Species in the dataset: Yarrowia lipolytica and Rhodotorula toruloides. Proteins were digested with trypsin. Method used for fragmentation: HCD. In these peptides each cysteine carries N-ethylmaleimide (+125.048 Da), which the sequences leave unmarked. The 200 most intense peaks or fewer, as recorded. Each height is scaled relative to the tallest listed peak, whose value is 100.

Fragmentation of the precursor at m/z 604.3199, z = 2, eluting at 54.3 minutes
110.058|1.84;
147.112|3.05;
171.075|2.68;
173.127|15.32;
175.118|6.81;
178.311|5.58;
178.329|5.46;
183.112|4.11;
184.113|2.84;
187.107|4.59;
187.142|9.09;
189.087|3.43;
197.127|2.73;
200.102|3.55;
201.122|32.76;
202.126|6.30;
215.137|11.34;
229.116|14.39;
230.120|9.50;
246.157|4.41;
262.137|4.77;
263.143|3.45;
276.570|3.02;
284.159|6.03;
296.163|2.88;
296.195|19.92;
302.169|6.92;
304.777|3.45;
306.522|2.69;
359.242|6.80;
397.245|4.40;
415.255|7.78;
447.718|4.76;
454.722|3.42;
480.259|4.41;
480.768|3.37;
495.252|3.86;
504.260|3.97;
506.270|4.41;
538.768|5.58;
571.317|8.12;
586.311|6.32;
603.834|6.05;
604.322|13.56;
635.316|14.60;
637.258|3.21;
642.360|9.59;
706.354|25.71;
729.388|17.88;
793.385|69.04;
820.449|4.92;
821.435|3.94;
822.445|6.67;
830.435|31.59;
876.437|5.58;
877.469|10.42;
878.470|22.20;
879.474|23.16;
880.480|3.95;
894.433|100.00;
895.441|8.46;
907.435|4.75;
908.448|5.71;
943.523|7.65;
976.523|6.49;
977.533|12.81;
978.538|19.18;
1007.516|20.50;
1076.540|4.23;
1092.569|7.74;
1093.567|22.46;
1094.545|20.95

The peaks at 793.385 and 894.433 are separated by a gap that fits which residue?
The spacing comes out at 101.048. That corresponds to threonine (T), residue mass 101.048.

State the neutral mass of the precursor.
M = (m/z − 1.00728) × 2 = 1206.625 Da.

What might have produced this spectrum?
1. LSITSAEM(+15.99)LAR [confident, 99%]

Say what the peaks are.
894.433 (y8), 793.385 (y7), 201.122 (b2), 830.435 (y8-CH4SO), 706.354 (y6), 1094.545 (y10), 1007.516 (y9), 296.195 (b3-H2O), 729.388 (y7-CH4SO), 173.127 (a2), 635.316 (y5), 604.322 (p²⁺), 215.137 (internal IT), 187.142 (internal IT-CO), 895.441 (y8 13C), 571.317 (y5-CH4SO), 415.255 (b4), 943.523 (y9-CH4SO), 302.169 (internal SIT), 175.118 (y1), 359.242 (y3), 202.126 (b2 13C), 284.159 (internal SIT-H2O), 538.768 (y10-H2O²⁺), 447.718 (y8²⁺), 506.270 (y4), 246.157 (y2), 397.245 (b4-H2O), 1076.540 (y10-H2O), 183.112 (b2-H2O), 504.260 (y9²⁺), 495.252 (y9-H2O²⁺), 189.087 (internal TS), 197.127 (internal IT-H2O), 171.075 (internal TS-H2O)